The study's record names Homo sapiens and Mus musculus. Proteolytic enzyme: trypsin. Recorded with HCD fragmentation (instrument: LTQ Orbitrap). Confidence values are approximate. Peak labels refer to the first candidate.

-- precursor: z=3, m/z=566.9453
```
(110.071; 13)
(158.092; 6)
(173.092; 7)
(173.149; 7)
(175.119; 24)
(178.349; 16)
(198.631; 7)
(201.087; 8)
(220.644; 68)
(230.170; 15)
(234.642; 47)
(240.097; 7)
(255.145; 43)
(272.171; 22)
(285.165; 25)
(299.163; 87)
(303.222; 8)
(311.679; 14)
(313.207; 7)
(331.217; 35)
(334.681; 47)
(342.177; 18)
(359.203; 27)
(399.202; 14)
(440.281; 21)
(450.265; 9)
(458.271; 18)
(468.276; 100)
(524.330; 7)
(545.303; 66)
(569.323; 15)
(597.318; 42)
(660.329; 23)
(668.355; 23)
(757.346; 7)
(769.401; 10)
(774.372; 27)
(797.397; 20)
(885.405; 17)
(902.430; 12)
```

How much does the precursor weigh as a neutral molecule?
Neutral mass: 1697.814 Da; formula: (m/z − 1.00728) × 3.

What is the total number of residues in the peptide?
Length: 13 residues.

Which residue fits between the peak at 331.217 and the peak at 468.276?
Observed difference: 137.059. Matching residue: histidine (H). Residue mass: 137.059.

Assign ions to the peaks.
175.119 is y1; 272.171 is y2; 359.203 is y3; 458.271 is y4; 545.303 is y5; 660.329 is y6; 774.372 is y7; 902.430 is y8; 331.217 is b1; 468.276 is b2; 234.642 is b2 2+; 597.318 is b3; 299.163 is b3 2+; 668.355 is b4; 334.681 is b4 2+; 797.397 is b5; 399.202 is b5 2+; 158.092 is y1-NH3; 255.145 is y2-NH3; 342.177 is y3-NH3; 757.346 is y7-NH3; 885.405 is y8-NH3; 450.265 is b2-H2O; 303.222 is a1; 440.281 is a2; 569.323 is a3; 769.401 is a5; 173.092 is int EA-CO; 201.087 is int EA; 110.071 is imm. H; 230.170 is whole tag

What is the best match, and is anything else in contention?
(+229.16)-THEAEQNDSVSPR [99%]

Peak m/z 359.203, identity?
Ion: y3. m/z: 359.203. Corresponds to the last 3 residues (SPR), charge 1+.

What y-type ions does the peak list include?
y1, y2, y3, y4, y5, y6, y7 and y8.

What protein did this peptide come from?
Stanniocalcin-1 (STC1, P52823, Homo sapiens), residues 18 to 30.